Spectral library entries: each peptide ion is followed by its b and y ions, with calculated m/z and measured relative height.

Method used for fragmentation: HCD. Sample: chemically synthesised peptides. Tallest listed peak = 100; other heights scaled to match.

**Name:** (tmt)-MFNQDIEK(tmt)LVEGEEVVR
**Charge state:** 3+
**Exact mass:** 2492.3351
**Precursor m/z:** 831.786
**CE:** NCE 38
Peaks
175.119 Th / 100.0 = y1
274.187 Th / 9.5 = y2
361.211 Th / 71.4 = b1
373.256 Th / 38.1 = y3
502.298 Th / 38.1 = y4
508.279 Th / 28.6 = b2
622.322 Th / 19.0 = b3
688.362 Th / 61.9 = y6
693.911 Th / 38.1 = y10++
732.900 Th / 52.4 = b8++
750.381 Th / 14.3 = b4
789.442 Th / 47.6 = b9++
814.975 Th / 81.0 = y12++
817.405 Th / 28.6 = y7
838.976 Th / 28.6 = b10++
865.408 Th / 90.5 = b5
872.488 Th / 14.3 = y13++
903.497 Th / 33.3 = b11++
916.473 Th / 38.1 = y8
932.008 Th / 9.5 = b12++
978.492 Th / 14.3 = b6
996.529 Th / 23.8 = b13++
1029.557 Th / 23.8 = y9
1061.051 Th / 33.3 = b14++
1067.073 Th / 23.8 = y16++
1107.534 Th / 14.3 = b7
1110.585 Th / 9.5 = b15++
1160.119 Th / 19.0 = b16++
END

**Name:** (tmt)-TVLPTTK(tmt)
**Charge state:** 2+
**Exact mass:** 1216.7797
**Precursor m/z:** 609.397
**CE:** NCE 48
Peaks
331.218 Th / 100.0 = b1
376.276 Th / 32.0 = y1
430.286 Th / 71.0 = b2
477.323 Th / 17.0 = y2
543.370 Th / 18.0 = b3
578.371 Th / 9.0 = y3
675.424 Th / 36.0 = y4
741.471 Th / 2.0 = b5
788.508 Th / 4.0 = y5
END

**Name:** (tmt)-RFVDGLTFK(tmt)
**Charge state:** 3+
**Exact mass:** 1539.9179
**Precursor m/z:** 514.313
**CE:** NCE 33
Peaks
193.639 Th / 3.0 = b1++
262.176 Th / 4.0 = y2++
267.173 Th / 2.0 = b2++
312.700 Th / 3.0 = y3++
316.708 Th / 2.0 = b3++
369.242 Th / 2.0 = y4++
374.221 Th / 100.0 = b4++
376.276 Th / 39.0 = y1
386.271 Th / 2.0 = b1
402.732 Th / 14.0 = b5++
459.274 Th / 14.0 = b6++
509.798 Th / 11.0 = b7++
523.344 Th / 41.0 = y2
583.332 Th / 2.0 = b8++
624.392 Th / 28.0 = y3
737.476 Th / 3.0 = y4
747.435 Th / 5.0 = b4
794.497 Th / 31.0 = y5
804.457 Th / 4.0 = b5
909.524 Th / 2.0 = y6
917.541 Th / 4.0 = b6
1018.588 Th / 2.0 = b7
END

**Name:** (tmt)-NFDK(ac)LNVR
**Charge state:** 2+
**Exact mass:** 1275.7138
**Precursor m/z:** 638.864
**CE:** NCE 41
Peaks
175.119 Th / 100.0 = y1
274.187 Th / 20.0 = y2
344.213 Th / 44.0 = b1
388.230 Th / 12.0 = y3
388.711 Th / 12.0 = b4++
445.253 Th / 1.0 = b5++
467.261 Th / 3.0 = y7++
491.282 Th / 13.0 = b2
501.314 Th / 10.0 = y4
606.308 Th / 76.0 = b3
671.420 Th / 77.0 = y5
776.414 Th / 50.0 = b4
786.447 Th / 9.0 = y6
889.498 Th / 14.0 = b5
933.515 Th / 10.0 = y7
1003.541 Th / 13.0 = b6
END

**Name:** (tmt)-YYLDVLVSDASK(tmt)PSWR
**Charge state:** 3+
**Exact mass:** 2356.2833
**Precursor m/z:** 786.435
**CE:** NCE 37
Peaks
175.119 Th / 21.0 = y1
361.198 Th / 3.0 = y2
393.234 Th / 24.0 = b1
451.774 Th / 4.0 = y5++
495.290 Th / 3.0 = y6++
530.809 Th / 80.0 = y7++
545.283 Th / 27.0 = y4
556.297 Th / 19.0 = b2
588.322 Th / 4.0 = y8++
631.838 Th / 8.0 = y9++
669.381 Th / 12.0 = b3
681.372 Th / 10.0 = y10++
737.914 Th / 7.0 = y11++
784.408 Th / 77.0 = b4
787.449 Th / 100.0 = y12++
844.962 Th / 7.0 = y13++
883.476 Th / 42.0 = b5
901.504 Th / 8.0 = y14++
907.011 Th / 11.0 = b12++
983.036 Th / 9.0 = y15++
989.573 Th / 8.0 = y6
996.560 Th / 29.0 = b6
999.053 Th / 3.0 = b14++
1060.610 Th / 16.0 = y7
1092.093 Th / 7.0 = b15++
1095.629 Th / 8.0 = b7
1175.637 Th / 7.0 = y8
1182.661 Th / 3.0 = b8
1262.669 Th / 26.0 = y9
1297.688 Th / 13.0 = b9
1361.737 Th / 15.0 = y10
1474.822 Th / 9.0 = y11
1573.890 Th / 2.0 = y12
1688.917 Th / 3.0 = y13
END

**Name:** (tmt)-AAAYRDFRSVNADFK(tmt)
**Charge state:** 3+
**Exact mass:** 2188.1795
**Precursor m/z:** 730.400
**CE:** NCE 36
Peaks
301.207 Th / 15.0 = b1
372.244 Th / 6.0 = b2
376.276 Th / 32.0 = y1
439.240 Th / 6.0 = b6++
443.282 Th / 8.0 = b3
512.774 Th / 2.0 = b7++
523.344 Th / 50.0 = y2
583.330 Th / 3.0 = y8++
590.825 Th / 5.0 = b8++
606.345 Th / 3.0 = b4
638.371 Th / 7.0 = y3
656.864 Th / 100.0 = y9++
683.875 Th / 3.0 = b10++
714.378 Th / 9.0 = y10++
740.897 Th / 4.0 = b11++
762.446 Th / 8.0 = b5
776.415 Th / 3.0 = b12++
792.428 Th / 2.0 = y11++
823.451 Th / 7.0 = y5
833.929 Th / 40.0 = b13++
877.473 Th / 42.0 = b6
922.520 Th / 5.0 = y6
1009.552 Th / 19.0 = y7
END

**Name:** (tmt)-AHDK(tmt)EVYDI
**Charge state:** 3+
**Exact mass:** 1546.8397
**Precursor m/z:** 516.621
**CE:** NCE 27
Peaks
132.102 Th / 10.7 = y1
219.637 Th / 1.8 = b2++
247.129 Th / 26.8 = y2
277.150 Th / 3.6 = b3++
410.192 Th / 12.5 = y3
438.266 Th / 1.8 = b2
455.779 Th / 8.9 = b4++
520.300 Th / 37.5 = b5++
553.293 Th / 1.8 = b3
569.835 Th / 100.0 = b6++
651.366 Th / 50.0 = b7++
708.880 Th / 64.3 = b8++
END

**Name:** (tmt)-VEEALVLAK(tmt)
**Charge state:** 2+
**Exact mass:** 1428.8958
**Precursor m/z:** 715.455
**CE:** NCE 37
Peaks
329.239 Th / 45.0 = b1
330.236 Th / 2.0 = y4++
376.276 Th / 58.0 = y1
447.313 Th / 62.0 = y2
458.281 Th / 42.0 = b2
560.397 Th / 69.0 = y3
587.324 Th / 58.0 = b3
658.361 Th / 80.0 = b4
659.465 Th / 44.0 = y4
771.445 Th / 100.0 = b5
843.586 Th / 26.0 = y6
870.513 Th / 87.0 = b6
972.629 Th / 19.0 = y7
983.597 Th / 42.0 = b7
1054.635 Th / 21.0 = b8
1101.672 Th / 31.0 = y8
END

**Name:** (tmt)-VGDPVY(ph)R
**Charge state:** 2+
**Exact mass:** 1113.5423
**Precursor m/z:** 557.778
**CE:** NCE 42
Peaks
175.119 Th / 30.0 = y1
329.239 Th / 10.0 = b1
386.260 Th / 7.0 = b2
418.149 Th / 4.0 = y2
501.287 Th / 75.0 = b3
598.340 Th / 8.0 = b4
614.270 Th / 100.0 = y4
697.408 Th / 7.0 = b5
729.297 Th / 1.0 = y5
786.318 Th / 5.0 = y6
END

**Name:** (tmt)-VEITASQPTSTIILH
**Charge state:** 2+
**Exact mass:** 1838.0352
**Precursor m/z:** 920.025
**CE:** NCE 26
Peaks
156.077 Th / 100.0 = y1
269.161 Th / 55.6 = y2
329.239 Th / 11.1 = b1
382.245 Th / 22.2 = y3
458.281 Th / 11.1 = b2
571.365 Th / 11.1 = b3
672.413 Th / 5.6 = b4
743.450 Th / 11.1 = b5
830.482 Th / 11.1 = b6
881.509 Th / 11.1 = y8
958.541 Th / 66.7 = b7
1156.641 Th / 5.6 = b9
1344.721 Th / 5.6 = b11
1457.805 Th / 11.1 = b12
1570.889 Th / 16.7 = b13
1683.973 Th / 16.7 = b14
END